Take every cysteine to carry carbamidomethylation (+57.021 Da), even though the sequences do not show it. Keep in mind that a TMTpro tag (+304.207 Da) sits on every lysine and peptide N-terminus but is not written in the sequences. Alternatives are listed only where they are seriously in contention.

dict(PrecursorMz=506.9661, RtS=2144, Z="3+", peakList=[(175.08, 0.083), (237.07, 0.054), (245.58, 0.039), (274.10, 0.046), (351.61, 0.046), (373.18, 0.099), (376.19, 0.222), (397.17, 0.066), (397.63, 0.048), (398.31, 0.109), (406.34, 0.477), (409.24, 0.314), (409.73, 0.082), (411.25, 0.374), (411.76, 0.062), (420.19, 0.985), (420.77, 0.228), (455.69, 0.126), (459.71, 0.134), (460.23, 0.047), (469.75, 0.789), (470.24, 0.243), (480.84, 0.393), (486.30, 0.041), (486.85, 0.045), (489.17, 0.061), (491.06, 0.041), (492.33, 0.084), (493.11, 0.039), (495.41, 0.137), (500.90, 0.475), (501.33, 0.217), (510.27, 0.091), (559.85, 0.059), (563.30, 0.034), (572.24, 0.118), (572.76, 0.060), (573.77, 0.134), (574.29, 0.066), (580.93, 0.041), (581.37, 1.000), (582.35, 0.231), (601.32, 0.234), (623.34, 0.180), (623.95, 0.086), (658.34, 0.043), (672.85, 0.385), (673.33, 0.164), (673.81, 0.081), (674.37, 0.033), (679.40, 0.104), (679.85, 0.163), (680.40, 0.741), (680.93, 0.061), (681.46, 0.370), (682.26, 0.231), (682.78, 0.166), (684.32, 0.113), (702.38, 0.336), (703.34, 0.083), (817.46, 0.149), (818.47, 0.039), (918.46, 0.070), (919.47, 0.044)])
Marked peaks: 175.08 = y1 +R | 274.10 = y2 +V | 373.18 = y3 +V | 510.27 = y4 +H | 581.37 = y5 +A | 680.40 = y6 +V | 817.46 = y7 +H | 409.24 = y7^2 | 918.46 = y8 +T | 459.71 = y8^2 | 572.24 = y10^2 +PQ | 376.19 = b1 +A | 601.32 = b3 +PQ | 702.38 = b4 +T | 420.19 = b5^2 +H | 469.75 = b6^2 +V | 573.77 = b8^2 +AH | 623.34 = b9^2 +V | 672.85 = b10^2 +V | 492.33 = y4-H2O | 684.32 = b4-H2O | 411.25 = b5-H2O^2 | 500.90 = parent-H2O^3 | 582.35 = y5 iso1 | 703.34 = b4 iso1 | 818.47 = y7 iso1 | 919.47 = y8 iso1
Proposed peptides:
1) APQTHVAHVVR (0.99)
Molecular formula: C61[13C]7H112N20[15N]2O17
Calculated monoisotopic mass: 1517.8751 Da
Error: +0.9 ppm
Intensity explained: 63%
Bonds covered: 9 of 10
Protein match: Iron utilization protein (KY5_1423, A0A291Q3Y7)
Protein positions: 9-19

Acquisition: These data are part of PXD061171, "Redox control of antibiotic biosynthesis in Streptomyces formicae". Sample species: Streptomyces formicae. The sample: material: whole-cell biomass; medium: SFM agar; time: 5 days growth. Digestion protease: trypsin. Which instrument and fragmentation? Orbitrap Eclipse and CID. Expect fragment mass errors of up to 0.5 m/z.